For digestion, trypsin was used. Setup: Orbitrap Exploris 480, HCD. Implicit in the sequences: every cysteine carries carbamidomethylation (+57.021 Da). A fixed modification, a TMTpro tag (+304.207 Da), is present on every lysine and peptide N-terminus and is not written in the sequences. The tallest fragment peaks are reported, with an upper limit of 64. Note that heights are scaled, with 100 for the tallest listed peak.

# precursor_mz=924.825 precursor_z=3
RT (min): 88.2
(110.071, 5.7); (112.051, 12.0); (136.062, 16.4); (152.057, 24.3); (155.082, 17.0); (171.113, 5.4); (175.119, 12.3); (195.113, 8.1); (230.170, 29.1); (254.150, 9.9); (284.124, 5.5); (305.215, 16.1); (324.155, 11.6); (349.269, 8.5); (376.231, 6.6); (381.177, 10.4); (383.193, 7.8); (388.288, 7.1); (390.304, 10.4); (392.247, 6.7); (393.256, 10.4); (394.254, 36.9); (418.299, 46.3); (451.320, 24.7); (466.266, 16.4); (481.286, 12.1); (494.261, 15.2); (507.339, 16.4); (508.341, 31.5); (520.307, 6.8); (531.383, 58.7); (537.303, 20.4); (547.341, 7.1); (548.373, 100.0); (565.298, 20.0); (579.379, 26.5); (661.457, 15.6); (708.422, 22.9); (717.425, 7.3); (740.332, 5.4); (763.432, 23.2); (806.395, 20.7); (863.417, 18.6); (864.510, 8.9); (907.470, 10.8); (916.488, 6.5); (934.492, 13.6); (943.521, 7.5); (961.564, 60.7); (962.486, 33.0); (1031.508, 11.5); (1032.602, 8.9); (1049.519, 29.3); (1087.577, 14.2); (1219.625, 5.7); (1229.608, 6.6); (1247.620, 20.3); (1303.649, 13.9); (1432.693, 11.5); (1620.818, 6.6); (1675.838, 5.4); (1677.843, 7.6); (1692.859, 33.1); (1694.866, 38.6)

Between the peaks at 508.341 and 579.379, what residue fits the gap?
The two peaks differ by 71.038; this matches alanine (A), residue mass 71.037.

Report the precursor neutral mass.
M = (m/z − 1.00728) × 3 = 2771.453 Da.

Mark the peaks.
451.320 (y(1)); 508.341 (y(2)); 579.379 (y(3)); 708.422 (y(4)); 864.510 (y(6)); 961.564 (y(7)); 481.286 (y(7)++); 1032.602 (y(8)); 763.432 (y(13)++); 392.247 (b(1)); 520.307 (b(2)); 806.395 (b(6)); 863.417 (b(7)); 962.486 (b(8)); 1049.519 (b(9)); 1247.620 (b(11)); 1031.508 (b(9)-H2O); 1229.608 (b(11)-H2O); 934.492 (a(8)); 1219.625 (a(11)); 254.150 (internal PGV); 284.124 (internal PEG); 324.155 (internal PPE); 381.177 (internal PPEG); 383.193 (internal SPTP); 494.261 (internal PPEGL); 565.298 (internal PPEGLA); 305.215 (tag ion)

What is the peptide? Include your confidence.
#1 SQGGGDGVSPTPPEGLAPGVEAGK [very high, 99%]
Another precursor seems to contribute: LESEGSPETLTNLR (2+, m/z 925.49): 175.119 (y(1)); 547.341 (b(2)); 717.425 (y(6)); 907.470 (b(6)); 943.521 (y(8)); 1087.577 (y(10)); 1303.649 (y(12)); 1432.693 (y(13))